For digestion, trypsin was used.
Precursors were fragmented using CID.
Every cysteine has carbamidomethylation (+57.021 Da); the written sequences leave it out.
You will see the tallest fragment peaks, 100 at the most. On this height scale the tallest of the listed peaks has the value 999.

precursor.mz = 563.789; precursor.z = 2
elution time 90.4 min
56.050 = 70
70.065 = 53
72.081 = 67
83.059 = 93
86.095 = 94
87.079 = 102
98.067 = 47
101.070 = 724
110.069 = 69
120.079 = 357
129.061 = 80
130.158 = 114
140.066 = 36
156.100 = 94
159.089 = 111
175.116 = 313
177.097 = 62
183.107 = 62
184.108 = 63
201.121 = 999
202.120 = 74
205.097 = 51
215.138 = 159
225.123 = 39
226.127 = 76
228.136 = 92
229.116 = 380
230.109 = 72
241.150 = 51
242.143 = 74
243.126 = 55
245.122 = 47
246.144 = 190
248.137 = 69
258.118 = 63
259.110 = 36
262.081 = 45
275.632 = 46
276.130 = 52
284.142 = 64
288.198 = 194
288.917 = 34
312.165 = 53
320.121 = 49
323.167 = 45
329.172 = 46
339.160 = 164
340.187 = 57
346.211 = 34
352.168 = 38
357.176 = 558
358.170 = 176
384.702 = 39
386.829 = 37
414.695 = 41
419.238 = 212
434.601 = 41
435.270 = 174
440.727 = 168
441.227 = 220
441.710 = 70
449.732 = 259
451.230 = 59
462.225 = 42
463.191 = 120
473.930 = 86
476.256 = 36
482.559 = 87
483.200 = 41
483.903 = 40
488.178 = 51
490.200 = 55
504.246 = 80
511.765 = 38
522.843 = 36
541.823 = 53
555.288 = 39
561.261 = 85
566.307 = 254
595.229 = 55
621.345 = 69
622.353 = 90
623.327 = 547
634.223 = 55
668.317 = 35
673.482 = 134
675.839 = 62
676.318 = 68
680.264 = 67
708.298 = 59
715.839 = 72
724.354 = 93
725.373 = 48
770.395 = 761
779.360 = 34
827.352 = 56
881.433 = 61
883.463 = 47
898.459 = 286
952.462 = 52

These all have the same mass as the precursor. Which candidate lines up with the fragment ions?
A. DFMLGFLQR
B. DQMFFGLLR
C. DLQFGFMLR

Selected: C, DLQFGFMLR.

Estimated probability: 0.99
Fragment assignments: 86.095 immonium L/I, 101.070 immonium Q, 120.079 immonium F, 175.116 y1, 201.121 a2, 205.097 internal FG, 229.116 b2, 248.137 internal QF-CO, 276.130 internal QF, 288.198 y2, 312.165 y5++, 329.172 a3, 339.160 b3-H2O, 357.176 b3, 419.238 y3, 441.227 y7-NH3++, 449.732 y7++, 483.200 internal FGFM, 504.246 b4, 561.261 b5, 566.307 y4, 623.327 y5, 770.395 y6, 881.433 y7-NH3, 898.459 y7, 952.462 b8